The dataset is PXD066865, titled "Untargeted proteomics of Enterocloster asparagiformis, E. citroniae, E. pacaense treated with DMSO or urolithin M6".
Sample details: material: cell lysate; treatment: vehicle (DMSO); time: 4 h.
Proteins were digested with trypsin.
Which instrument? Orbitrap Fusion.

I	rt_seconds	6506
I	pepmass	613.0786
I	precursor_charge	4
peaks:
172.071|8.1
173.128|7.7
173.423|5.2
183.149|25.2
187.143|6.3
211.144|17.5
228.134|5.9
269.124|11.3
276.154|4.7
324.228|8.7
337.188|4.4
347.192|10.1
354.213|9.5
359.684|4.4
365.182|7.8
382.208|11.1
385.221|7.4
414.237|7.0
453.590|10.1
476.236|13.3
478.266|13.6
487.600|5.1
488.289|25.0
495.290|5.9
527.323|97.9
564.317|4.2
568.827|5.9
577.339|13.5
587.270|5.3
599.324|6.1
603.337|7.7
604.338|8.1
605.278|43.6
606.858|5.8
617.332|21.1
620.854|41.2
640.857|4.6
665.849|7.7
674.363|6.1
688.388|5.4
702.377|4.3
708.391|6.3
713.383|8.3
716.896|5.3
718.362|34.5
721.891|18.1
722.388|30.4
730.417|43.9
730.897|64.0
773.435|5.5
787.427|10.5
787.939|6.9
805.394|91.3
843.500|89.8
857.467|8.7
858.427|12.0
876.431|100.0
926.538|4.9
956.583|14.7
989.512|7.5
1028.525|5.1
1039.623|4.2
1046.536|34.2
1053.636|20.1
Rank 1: RIDKINSVLNSYGIASIEEAEK
Confidence: firm, 99%
Lower-ranked matches: none
Backbone bonds with an ion: 15 of 21
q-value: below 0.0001
Residues the ladder does not order: R1-D3, K4-S7, E21-K22
Assigned peaks:
mz,ion
876.431,y8
805.394,y7
730.897,b13++
605.278,y5
620.854,b11++
718.362,y6
1046.536,y10
722.388,b13-NH3++
721.891,b13-H2O++
577.339,b10++
476.236,y4
858.427,y8-H2O
347.192,y3
857.467,b16-H2O++
989.512,y9
385.221,b3
414.237,b7++
568.827,b10-NH3++
228.134,int IN
587.270,y5-H2O
1028.525,y10-H2O
487.600,b13+++
926.538,b8
276.154,y2
359.684,y6++
702.377,b12++
1039.623,b9